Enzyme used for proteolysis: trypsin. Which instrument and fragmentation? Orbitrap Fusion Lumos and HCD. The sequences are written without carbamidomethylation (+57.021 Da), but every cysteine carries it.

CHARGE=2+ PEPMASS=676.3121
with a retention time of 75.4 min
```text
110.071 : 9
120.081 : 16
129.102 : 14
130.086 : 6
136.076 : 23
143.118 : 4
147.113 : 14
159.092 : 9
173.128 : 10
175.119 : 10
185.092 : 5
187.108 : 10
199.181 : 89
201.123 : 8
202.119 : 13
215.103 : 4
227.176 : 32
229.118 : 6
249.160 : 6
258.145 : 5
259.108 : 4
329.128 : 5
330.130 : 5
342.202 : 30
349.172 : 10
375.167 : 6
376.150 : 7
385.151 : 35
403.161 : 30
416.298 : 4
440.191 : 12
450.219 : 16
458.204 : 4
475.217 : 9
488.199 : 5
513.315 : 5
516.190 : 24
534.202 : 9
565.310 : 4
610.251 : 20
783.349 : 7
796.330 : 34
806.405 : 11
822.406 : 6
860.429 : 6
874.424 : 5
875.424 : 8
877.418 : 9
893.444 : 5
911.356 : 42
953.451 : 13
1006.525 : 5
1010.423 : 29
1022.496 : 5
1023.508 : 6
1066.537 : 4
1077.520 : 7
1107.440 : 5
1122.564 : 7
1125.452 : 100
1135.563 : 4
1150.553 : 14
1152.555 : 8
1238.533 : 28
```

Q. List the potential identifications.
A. ILDVDWCTSDK (confidence 99%)

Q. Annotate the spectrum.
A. 129.102 is y1-H2O, 130.086 is y1-NH3, 147.113 is y1, 159.092 is imm. W, 187.108 is DV-CO internal, 199.181 is a2, 201.123 is LD-CO internal, 215.103 is DV internal, 227.176 is b2, 229.118 is LD internal, 330.130 is DVD internal, 342.202 is b3, 349.172 is y3, 450.219 is y4, 610.251 is y5, 796.330 is y6, 911.356 is y7, 1010.423 is y8, 1107.440 is y9-H2O, 1125.452 is y9, 1238.533 is y10

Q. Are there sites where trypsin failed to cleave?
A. Zero missed sites.

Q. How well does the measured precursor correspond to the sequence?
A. That is an error of -2.2 ppm, since the calculated m/z is 676.3136.

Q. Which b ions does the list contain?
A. b2 and b3.